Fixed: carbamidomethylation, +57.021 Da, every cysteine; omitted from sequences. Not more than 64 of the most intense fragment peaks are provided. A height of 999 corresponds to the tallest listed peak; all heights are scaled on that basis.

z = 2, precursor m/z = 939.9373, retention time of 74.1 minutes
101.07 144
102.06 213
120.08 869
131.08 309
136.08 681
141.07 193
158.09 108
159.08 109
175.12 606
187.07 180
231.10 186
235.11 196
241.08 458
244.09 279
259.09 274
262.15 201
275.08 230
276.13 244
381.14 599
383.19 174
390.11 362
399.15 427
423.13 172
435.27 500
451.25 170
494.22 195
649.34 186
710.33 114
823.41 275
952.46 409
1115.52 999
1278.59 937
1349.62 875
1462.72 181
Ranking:
  EEGTLAYYEICDFLR (99%)
Modified residues: only the fixed ones
Matched intensity: 77%
Backbone bonds with an ion: 10 of 14
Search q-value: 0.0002
Protein: Chitinase-3-like protein 1 (CHI3L1, A0A3Q2LG11)
Taxon: Equus caballus
Ions assigned: a1 (102.06) | imm. F (120.08) | int GT-28 (131.08) | imm. Y (136.08) | int GT-18 (141.07) | y1-17 (158.09) | int GT (159.08) | y1 (175.12) | int EG (187.07) | a2 (231.10) | int AY (235.11) | b2-18 (241.08) | b2 (259.09) | b4-18 (399.15) | int CDF (423.13) | y3 (435.27) | y5 (710.33) | y6 (823.41) | y7 (952.46) | y8 (1115.52) | y9 (1278.59) | y10 (1349.62) | y11 (1462.72)

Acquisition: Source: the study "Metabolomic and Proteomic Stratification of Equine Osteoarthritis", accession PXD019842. The biological material was derived from Equus caballus. Sample conditions: material: synovial fluid; extract: ProteoMiner depleted. Digestion: trypsin. Measured on Q Exactive.